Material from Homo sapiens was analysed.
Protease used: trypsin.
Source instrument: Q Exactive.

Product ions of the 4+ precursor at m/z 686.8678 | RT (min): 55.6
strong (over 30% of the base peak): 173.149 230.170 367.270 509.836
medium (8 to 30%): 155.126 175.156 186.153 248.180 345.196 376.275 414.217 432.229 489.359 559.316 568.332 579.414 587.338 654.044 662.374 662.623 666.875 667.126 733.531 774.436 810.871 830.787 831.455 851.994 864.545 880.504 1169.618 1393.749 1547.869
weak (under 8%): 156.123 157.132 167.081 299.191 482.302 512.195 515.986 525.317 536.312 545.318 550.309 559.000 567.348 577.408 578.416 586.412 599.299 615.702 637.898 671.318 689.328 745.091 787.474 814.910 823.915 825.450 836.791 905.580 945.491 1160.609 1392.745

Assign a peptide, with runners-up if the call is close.
1. [TMT6plex]-S[Phospho]DQEAK[TMT6plex]PSTEDLGDK[TMT6plex]K[TMT6plex] 0.99

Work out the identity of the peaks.
230.170 -> cleaved tag | 509.836 -> y5²⁺ | 367.270 -> y2²⁺ | 774.436 -> y10²⁺ | 376.275 -> y1 | 662.623 -> precursor-H3PO4⁴⁺+i | 662.374 -> precursor-H3PO4⁴⁺ | 414.217 -> b2-H3PO4 | 733.531 -> y2 | 1547.869 -> y10 | 550.309 -> b6-H3PO4²⁺ | 814.910 -> b11-H3PO4²⁺ | 512.195 -> b2 | 745.091 -> y14³⁺ | 671.318 -> b4-H3PO4 | 905.580 -> y4 | 599.299 -> b6²⁺ | 567.348 -> y6²⁺

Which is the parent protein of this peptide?
Small ubiquitin-related modifier 1 (SUMO1, P63165), residues 2 to 17.

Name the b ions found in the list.
b2 and b6.

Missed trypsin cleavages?
Missed cleavage count: 1; located after K15.